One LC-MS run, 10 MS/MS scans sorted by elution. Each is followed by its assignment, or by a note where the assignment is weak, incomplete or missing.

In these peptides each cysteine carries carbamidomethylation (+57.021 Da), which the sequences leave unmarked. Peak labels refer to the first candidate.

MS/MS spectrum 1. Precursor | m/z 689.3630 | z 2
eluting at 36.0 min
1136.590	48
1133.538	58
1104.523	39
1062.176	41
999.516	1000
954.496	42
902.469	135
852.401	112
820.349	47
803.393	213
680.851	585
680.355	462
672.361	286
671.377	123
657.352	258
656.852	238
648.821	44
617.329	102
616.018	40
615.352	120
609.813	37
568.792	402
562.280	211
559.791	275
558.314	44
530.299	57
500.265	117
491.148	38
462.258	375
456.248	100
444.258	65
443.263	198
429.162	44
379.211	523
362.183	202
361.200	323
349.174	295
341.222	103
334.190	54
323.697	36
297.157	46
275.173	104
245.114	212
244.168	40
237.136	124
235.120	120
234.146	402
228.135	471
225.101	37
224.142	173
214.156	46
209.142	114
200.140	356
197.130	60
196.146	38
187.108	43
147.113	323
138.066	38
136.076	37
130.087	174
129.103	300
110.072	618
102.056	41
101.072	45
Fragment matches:
| m/z | ion |
|---|---|
| 147.11 | y1 |
| 275.17 | y3 |
| 443.26 | y5 |
| 530.30 | y6 |
| 617.33 | y7 |
| 803.39 | y9 |
| 902.47 | y10 |
| 999.52 | y11 |
| 500.27 | y11++ |
| 568.79 | y12++ |
| 379.21 | b3 |
| 129.10 | y1-H2O |
| 130.09 | y1-NH3 |
| 200.14 | y2-H2O |
| 559.79 | y12-H2O++ |
| 224.14 | b2-H2O |
| 361.20 | b3-H2O |
| 362.18 | b3-NH3 |
| 101.07 | a1 |
| 214.16 | a2 |
| 680.36 | precursor-H2O++ |
| 680.85 | precursor-NH3++ |
| 197.13 | internal PV |
| 235.12 | internal HP |
| 297.16 | internal PAGA |
| 334.19 | internal HPV |
| 110.07 | imm. H |
Rank 1: QLHPVADSSPAGAK
Estimated confidence: 0.99
Other possibilities: n/a
Modified residues: none; Theoretical neutral mass: 1376.7048 Da; From protein: BPTF-associated chromatin complex component 1 (BACC1, Q8IXM2)

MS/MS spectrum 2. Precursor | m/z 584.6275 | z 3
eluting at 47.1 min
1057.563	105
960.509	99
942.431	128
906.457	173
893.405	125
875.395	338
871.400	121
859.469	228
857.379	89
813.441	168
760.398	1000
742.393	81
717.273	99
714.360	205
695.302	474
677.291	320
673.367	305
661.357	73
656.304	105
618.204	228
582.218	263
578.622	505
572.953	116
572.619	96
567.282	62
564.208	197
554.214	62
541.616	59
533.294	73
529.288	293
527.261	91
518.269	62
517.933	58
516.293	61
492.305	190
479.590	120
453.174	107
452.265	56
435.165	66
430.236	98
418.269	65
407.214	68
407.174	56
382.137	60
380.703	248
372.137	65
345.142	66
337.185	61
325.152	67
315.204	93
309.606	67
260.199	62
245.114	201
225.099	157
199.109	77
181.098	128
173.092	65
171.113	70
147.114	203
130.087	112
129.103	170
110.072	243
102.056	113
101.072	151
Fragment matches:
| m/z | ion |
|---|---|
| 245.11 | y2 |
| 673.37 | y6 |
| 337.19 | y6++ |
| 760.40 | y7 |
| 380.70 | y7++ |
| 859.47 | y8 |
| 430.24 | y8++ |
| 960.51 | y9 |
| 1057.56 | y10 |
| 529.29 | y10++ |
| 479.59 | y13+++ |
| 517.93 | y14+++ |
| 453.17 | b4 |
| 582.22 | b5 |
| 695.30 | b6 |
| 893.41 | b8 |
| 742.39 | y7-H2O |
| 435.17 | b4-H2O |
| 564.21 | b5-H2O |
| 677.29 | b6-H2O |
| 875.40 | b8-H2O |
| 102.06 | a1 |
| 173.09 | a2 |
| 578.62 | precursor-H2O+++ |
| 171.11 | internal PT-CO |
| 181.10 | internal PT-H2O |
| 199.11 | internal PT |
| 382.14 | internal DHE |
| 110.07 | imm. H |
| 518.27 | y14+++ isotope |
Rank 1: EADHEIPTVSGSRKPE
Estimated confidence: 0.99
Other possibilities: n/a
Modified residues: none; Theoretical neutral mass: 1750.8486 Da; From protein: Sodium- and chloride-dependent neutral and basic amino acid transporter B(0+) (SLC6A14, Q9UN76)

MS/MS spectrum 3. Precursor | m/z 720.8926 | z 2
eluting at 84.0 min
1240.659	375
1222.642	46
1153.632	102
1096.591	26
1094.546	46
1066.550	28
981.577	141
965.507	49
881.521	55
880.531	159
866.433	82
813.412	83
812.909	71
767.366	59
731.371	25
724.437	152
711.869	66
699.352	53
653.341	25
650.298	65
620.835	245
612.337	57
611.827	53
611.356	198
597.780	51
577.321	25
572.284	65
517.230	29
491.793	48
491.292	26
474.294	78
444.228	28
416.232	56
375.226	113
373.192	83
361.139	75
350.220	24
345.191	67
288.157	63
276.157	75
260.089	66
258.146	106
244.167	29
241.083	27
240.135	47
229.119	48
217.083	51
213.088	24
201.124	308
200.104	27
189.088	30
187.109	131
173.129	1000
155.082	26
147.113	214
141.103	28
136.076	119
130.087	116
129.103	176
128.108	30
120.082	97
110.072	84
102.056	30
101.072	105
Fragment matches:
| m/z | ion |
|---|---|
| 147.11 | y1 |
| 276.16 | y2 |
| 375.23 | y3 |
| 474.29 | y4 |
| 611.36 | y5 |
| 724.44 | y6 |
| 880.53 | y8 |
| 981.58 | y9 |
| 491.29 | y9++ |
| 1096.59 | y10 |
| 1153.63 | y11 |
| 577.32 | y11++ |
| 1240.66 | y12 |
| 620.84 | y12++ |
| 201.12 | b2 |
| 288.16 | b3 |
| 1066.55 | b11 |
| 129.10 | y1-H2O |
| 130.09 | y1-NH3 |
| 258.15 | y2-H2O |
| 1222.64 | y12-H2O |
| 611.83 | y12-H2O++ |
| 173.13 | a2 |
| 189.09 | internal DT-CO |
| 217.08 | internal DT |
| 229.12 | internal VE |
| 260.09 | internal SGD |
| 350.22 | internal VIH |
| 361.14 | internal SGDT |
| 102.06 | imm. E |
| 110.07 | imm. H |
Rank 1: SISGDTGVIHVVEK
Estimated confidence: 0.99
Other possibilities: n/a
Modified residues: none; Theoretical neutral mass: 1439.7620 Da; From protein: Nicastrin (NCSTN, Q92542)

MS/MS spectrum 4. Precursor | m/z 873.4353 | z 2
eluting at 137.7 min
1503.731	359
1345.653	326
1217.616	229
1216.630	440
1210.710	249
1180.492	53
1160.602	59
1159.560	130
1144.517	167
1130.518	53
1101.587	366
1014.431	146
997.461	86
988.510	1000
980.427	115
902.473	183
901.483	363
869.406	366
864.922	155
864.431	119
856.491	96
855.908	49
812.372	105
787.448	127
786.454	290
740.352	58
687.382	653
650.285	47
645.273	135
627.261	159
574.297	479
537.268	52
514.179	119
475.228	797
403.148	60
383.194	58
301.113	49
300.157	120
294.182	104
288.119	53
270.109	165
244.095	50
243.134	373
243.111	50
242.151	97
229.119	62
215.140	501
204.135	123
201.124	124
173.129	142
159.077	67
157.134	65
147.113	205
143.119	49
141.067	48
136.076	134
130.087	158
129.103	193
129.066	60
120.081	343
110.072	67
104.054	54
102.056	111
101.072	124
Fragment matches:
| m/z | ion |
|---|---|
| 475.23 | y4 |
| 574.30 | y5 |
| 687.38 | y6 |
| 786.45 | y7 |
| 901.48 | y8 |
| 988.51 | y9 |
| 1101.59 | y10 |
| 1216.63 | y11 |
| 1345.65 | y12 |
| 1503.73 | y14 |
| 243.13 | b2 |
| 300.16 | b3 |
| 645.27 | b6 |
| 301.11 | y3-H2O |
| 383.19 | b4-H2O |
| 627.26 | b6-H2O |
| 740.35 | b7-H2O |
| 215.14 | a2 |
| 864.43 | precursor-H2O++ |
| 864.92 | precursor-NH3++ |
| 141.07 | internal GT-H2O |
| 159.08 | internal GT |
| 173.13 | internal LS-CO |
| 201.12 | internal LS |
| 229.12 | internal DL |
| 270.11 | internal EGT-H2O |
| 288.12 | internal EGT |
| 403.15 | internal GTED |
| 101.07 | imm. Q |
| 102.06 | imm. E |
Rank 1: LEGTEDLSDVLVRQGD
Estimated confidence: 0.99
Other possibilities: n/a
Modified residues: none; Theoretical neutral mass: 1744.8479 Da; From protein: Condensin complex subunit 2 (NCAPH, Q15003)

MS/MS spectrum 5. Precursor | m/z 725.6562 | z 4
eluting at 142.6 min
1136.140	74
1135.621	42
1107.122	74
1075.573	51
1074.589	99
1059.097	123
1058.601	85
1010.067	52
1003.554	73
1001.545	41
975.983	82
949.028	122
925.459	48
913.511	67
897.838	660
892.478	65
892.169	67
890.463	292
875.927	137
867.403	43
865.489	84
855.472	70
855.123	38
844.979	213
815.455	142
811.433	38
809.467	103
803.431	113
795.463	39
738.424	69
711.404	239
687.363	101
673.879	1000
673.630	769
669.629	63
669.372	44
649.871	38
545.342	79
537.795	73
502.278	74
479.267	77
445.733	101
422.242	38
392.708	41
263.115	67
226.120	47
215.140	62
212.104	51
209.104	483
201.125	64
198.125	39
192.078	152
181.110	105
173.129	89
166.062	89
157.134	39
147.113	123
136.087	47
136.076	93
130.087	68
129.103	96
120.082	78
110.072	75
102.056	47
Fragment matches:
| m/z | ion |
|---|---|
| 147.11 | y1 |
| 545.34 | y4 |
| 803.43 | y6 |
| 890.46 | y7 |
| 445.73 | y7++ |
| 1003.55 | y8 |
| 502.28 | y8++ |
| 1074.59 | y9 |
| 537.80 | y9++ |
| 1010.07 | y18++ |
| 1058.60 | y19++ |
| 1107.12 | y20++ |
| 738.42 | y20+++ |
| 1135.62 | y21++ |
| 865.49 | y24+++ |
| 897.84 | y25+++ |
| 673.63 | y25++++ |
| 209.10 | b2 |
| 687.36 | b7 |
| 392.71 | b8++ |
| 1075.57 | b11 |
| 815.46 | b16++ |
| 913.51 | b18++ |
| 949.03 | b19++ |
| 129.10 | y1-H2O |
| 130.09 | y1-NH3 |
| 1001.55 | y18-NH3++ |
| 855.47 | b17-NH3++ |
| 181.11 | a2 |
| 173.13 | internal LS-CO |
| 201.13 | internal LS |
| 212.10 | internal PN |
| 422.24 | internal PPNL |
| 479.27 | internal PPNLG |
| 102.06 | imm. E |
| 110.07 | imm. H |
| 673.88 | y25++++ isotope |
| 1059.10 | y19++ isotope |
Rank 1: AHPPNLGPPPPLRVGEPVALSEEERLK
Estimated confidence: 0.99
Other possibilities: n/a
Modified residues: none; Theoretical neutral mass: 2898.5716 Da; From protein: Splicing factor 3B subunit 2 (SF3B2, Q13435)

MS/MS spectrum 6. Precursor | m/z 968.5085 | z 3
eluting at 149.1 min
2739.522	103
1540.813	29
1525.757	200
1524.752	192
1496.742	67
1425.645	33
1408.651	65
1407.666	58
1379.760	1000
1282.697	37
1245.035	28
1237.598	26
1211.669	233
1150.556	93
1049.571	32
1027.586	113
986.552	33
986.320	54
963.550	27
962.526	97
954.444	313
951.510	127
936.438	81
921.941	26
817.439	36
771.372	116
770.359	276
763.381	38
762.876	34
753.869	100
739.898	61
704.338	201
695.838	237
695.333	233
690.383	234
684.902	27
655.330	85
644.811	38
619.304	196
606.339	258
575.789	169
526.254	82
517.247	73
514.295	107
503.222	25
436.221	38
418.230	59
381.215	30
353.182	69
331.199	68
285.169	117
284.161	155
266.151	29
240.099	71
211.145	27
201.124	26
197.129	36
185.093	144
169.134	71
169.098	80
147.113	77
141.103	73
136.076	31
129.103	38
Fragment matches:
| m/z | ion |
|---|---|
| 147.11 | y1 |
| 331.20 | y3 |
| 418.23 | y4 |
| 817.44 | y9 |
| 1027.59 | y11 |
| 514.30 | y11++ |
| 1211.67 | y13 |
| 606.34 | y13++ |
| 1282.70 | y14 |
| 1379.76 | y15 |
| 690.38 | y15++ |
| 285.17 | b2 |
| 655.33 | b5 |
| 770.36 | b6 |
| 954.44 | b8 |
| 526.25 | b9++ |
| 1150.56 | b10 |
| 575.79 | b10++ |
| 1237.60 | b11 |
| 619.30 | b11++ |
| 1524.75 | b14 |
| 762.88 | b14++ |
| 129.10 | y1-H2O |
| 936.44 | b8-H2O |
| 517.25 | b9-H2O++ |
| 1407.67 | b13-H2O |
| 1408.65 | b13-NH3 |
| 704.34 | b13-H2O++ |
| 753.87 | b14-H2O++ |
| 141.10 | internal PA-CO |
| 169.10 | internal PA |
| 169.13 | internal PV-CO |
| 185.09 | internal PS |
| 197.13 | internal PV |
| 201.12 | internal TV |
| 211.15 | internal PL |
| 266.15 | internal PAP |
| 284.16 | internal SPV |
| 353.18 | internal PAPS |
| 381.22 | internal PSPV |
| 763.38 | b14++ isotope |
| 1525.76 | b14 isotope |
Rank 1: RQPSWDPSPVSSTVPAPSPLSAAAVSPSK
Estimated confidence: 0.99
Other possibilities: n/a
Modified residues: none; Theoretical neutral mass: 2902.4825 Da; From protein: Reticulon-4 (RTN4, Q9NQC3)

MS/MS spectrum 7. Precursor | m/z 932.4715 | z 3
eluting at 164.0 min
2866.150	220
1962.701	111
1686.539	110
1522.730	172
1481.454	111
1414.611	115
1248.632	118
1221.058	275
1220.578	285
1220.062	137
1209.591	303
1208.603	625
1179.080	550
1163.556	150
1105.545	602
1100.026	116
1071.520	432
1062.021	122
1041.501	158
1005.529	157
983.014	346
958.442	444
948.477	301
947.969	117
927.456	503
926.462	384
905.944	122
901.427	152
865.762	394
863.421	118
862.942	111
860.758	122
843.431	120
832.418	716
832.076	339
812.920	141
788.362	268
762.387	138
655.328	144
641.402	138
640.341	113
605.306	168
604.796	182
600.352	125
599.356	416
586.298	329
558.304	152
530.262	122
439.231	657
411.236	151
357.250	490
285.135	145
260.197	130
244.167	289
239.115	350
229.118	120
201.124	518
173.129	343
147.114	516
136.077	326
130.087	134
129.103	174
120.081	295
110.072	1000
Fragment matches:
| m/z | ion |
|---|---|
| 147.11 | y1 |
| 260.20 | y2 |
| 357.25 | y3 |
| 599.36 | y5 |
| 843.43 | y7 |
| 958.44 | y8 |
| 1071.52 | y9 |
| 1208.60 | y10 |
| 604.80 | y10++ |
| 1522.73 | y14 |
| 947.97 | y18++ |
| 1062.02 | y20++ |
| 1105.55 | y21++ |
| 1179.08 | y22++ |
| 832.08 | y23+++ |
| 865.76 | y24+++ |
| 201.12 | b2 |
| 439.23 | b4 |
| 586.30 | b5 |
| 788.36 | b7 |
| 901.43 | b8 |
| 530.26 | b10++ |
| 862.94 | b17++ |
| 1041.50 | b20++ |
| 1220.06 | b23++ |
| 129.10 | y1-H2O |
| 130.09 | y1-NH3 |
| 655.33 | b6-H2O |
| 173.13 | a2 |
| 411.24 | a4 |
| 558.30 | a5 |
| 926.46 | precursor-H2O+++ |
| 229.12 | internal DI |
| 239.12 | internal TH |
| 285.14 | internal HF |
| 110.07 | imm. H |
| 120.08 | imm. F |
| 832.42 | y23+++ isotope |
Rank 1: SLTHFSDISALTGGTVHLDEDQNPIK
Estimated confidence: 0.99
Other possibilities: n/a
Modified residues: none; Theoretical neutral mass: 2794.3774 Da; From protein: Neuroguidin (NGDN, Q8NEJ9)

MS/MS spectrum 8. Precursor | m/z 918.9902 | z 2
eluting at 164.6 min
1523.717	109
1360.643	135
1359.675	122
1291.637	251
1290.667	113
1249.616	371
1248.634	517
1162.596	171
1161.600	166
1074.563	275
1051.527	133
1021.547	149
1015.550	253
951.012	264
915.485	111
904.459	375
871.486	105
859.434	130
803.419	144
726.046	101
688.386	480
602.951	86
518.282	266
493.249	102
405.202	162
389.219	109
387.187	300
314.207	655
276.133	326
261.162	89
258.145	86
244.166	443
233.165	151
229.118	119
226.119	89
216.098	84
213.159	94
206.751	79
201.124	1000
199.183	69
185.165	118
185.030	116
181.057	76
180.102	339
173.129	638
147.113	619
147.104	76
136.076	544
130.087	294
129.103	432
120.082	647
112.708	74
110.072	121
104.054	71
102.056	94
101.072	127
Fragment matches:
| m/z | ion |
|---|---|
| 147.11 | y1 |
| 405.20 | y3 |
| 518.28 | y4 |
| 688.39 | y6 |
| 803.42 | y7 |
| 904.46 | y8 |
| 1074.56 | y10 |
| 1161.60 | y11 |
| 1248.63 | y12 |
| 201.12 | b2 |
| 314.21 | b3 |
| 129.10 | y1-H2O |
| 130.09 | y1-NH3 |
| 258.15 | y2-H2O |
| 387.19 | y3-H2O |
| 1359.68 | y13-NH3 |
| 915.49 | b9-H2O |
| 173.13 | a2 |
| 216.10 | internal QS |
| 233.17 | internal LF-CO |
| 261.16 | internal LF |
| 276.13 | internal FQ |
| 389.22 | internal LFQ |
| 101.07 | imm. Q |
| 102.06 | imm. E |
| 120.08 | imm. F |
| 1162.60 | y11 isotope |
Rank 1: SILFQSSGLTN[+0.9840]GIIEEK
Estimated confidence: 0.99
Other possibilities: n/a
Modified residues: deamidation on N11; Theoretical neutral mass: 1835.9517 Da; From protein: Guanine nucleotide-binding protein-like 3 (GNL3, Q9BVP2)

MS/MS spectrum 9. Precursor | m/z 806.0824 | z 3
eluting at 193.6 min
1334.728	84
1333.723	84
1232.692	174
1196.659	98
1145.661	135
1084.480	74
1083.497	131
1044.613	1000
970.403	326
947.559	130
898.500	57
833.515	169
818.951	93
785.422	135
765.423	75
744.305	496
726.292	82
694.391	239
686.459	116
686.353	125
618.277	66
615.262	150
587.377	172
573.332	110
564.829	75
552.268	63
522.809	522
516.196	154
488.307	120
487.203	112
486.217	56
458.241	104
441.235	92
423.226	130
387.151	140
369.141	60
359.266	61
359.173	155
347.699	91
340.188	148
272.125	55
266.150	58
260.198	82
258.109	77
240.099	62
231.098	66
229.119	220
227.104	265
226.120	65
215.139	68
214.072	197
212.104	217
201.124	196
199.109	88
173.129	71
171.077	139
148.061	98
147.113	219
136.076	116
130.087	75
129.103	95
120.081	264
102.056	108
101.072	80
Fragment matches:
| m/z | ion |
|---|---|
| 147.11 | y1 |
| 260.20 | y2 |
| 359.27 | y3 |
| 488.31 | y4 |
| 587.38 | y5 |
| 833.52 | y7 |
| 947.56 | y8 |
| 1044.61 | y9 |
| 522.81 | y9++ |
| 1145.66 | y10 |
| 573.33 | y10++ |
| 1232.69 | y11 |
| 129.10 | y1-H2O |
| 130.09 | y1-NH3 |
| 340.19 | b3-NH3 |
| 359.17 | internal PNF |
| 369.14 | internal EEQ-H2O |
| 387.15 | internal EEQ |
| 441.24 | internal PELT |
| 458.24 | internal PNFV |
| 486.22 | internal VEEQ |
| 516.20 | internal EEQE |
| 686.35 | internal PNFVVE |
| 101.07 | imm. Q |
| 102.06 | imm. E |
| 120.08 | imm. F |
Rank 1: KVEEQEPELTSTPNFVVEVIK isolated at M+1
Estimated confidence: 0.50
Other possibilities: KVEEQ[+0.9840]EPELTSTPNFVVEVIK [0.40]
From protein: Complement component 1 Q subcomponent-binding protein, mitochondrial (C1QBP, Q07021)

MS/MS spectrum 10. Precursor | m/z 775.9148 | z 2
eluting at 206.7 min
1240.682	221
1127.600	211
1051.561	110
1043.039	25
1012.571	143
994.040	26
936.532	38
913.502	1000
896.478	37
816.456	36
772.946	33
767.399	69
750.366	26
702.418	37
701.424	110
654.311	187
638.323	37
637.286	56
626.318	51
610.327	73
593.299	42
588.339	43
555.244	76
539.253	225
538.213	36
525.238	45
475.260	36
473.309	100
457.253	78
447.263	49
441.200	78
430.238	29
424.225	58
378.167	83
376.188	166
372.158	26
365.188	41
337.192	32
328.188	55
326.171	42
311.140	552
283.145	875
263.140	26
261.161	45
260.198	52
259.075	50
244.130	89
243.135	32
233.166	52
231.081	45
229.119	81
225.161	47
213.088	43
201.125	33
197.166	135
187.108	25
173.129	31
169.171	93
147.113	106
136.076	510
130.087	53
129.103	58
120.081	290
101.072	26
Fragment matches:
| m/z | ion |
|---|---|
| 147.11 | y1 |
| 260.20 | y2 |
| 473.31 | y4 |
| 588.34 | y5 |
| 701.42 | y6 |
| 816.46 | y7 |
| 913.50 | y8 |
| 457.25 | y8++ |
| 1012.57 | y9 |
| 1127.60 | y10 |
| 1240.68 | y11 |
| 311.14 | b2 |
| 424.23 | b3 |
| 539.25 | b4 |
| 638.32 | b5 |
| 129.10 | y1-H2O |
| 130.09 | y1-NH3 |
| 896.48 | y8-NH3 |
| 283.15 | a2 |
| 610.33 | a5 |
| 767.40 | precursor-NH3++ |
| 201.13 | internal LD-CO |
| 213.09 | internal PD |
| 229.12 | internal LD |
| 233.17 | internal FL-CO |
| 261.16 | internal FL |
| 326.17 | internal PDL |
| 328.19 | internal LDV |
| 376.19 | internal FLD |
| 441.20 | internal PDLD |
| 475.26 | internal FLDV |
| 555.24 | internal PDLDN |
| 654.31 | internal PDLDNV |
| 120.08 | imm. F |
| 136.08 | imm. Y |
Rank 1: YFLDVPDLDNVIK
Estimated confidence: 0.99
Other possibilities: n/a
Modified residues: none; Theoretical neutral mass: 1549.8028 Da; From protein: Very-long-chain 3-oxoacyl-CoA reductase (HSD17B12, Q53GQ0)

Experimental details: The sample analysed here came from Homo sapiens. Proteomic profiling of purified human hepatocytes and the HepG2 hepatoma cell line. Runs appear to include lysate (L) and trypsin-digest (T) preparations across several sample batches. The data were collected using HCD fragmentation.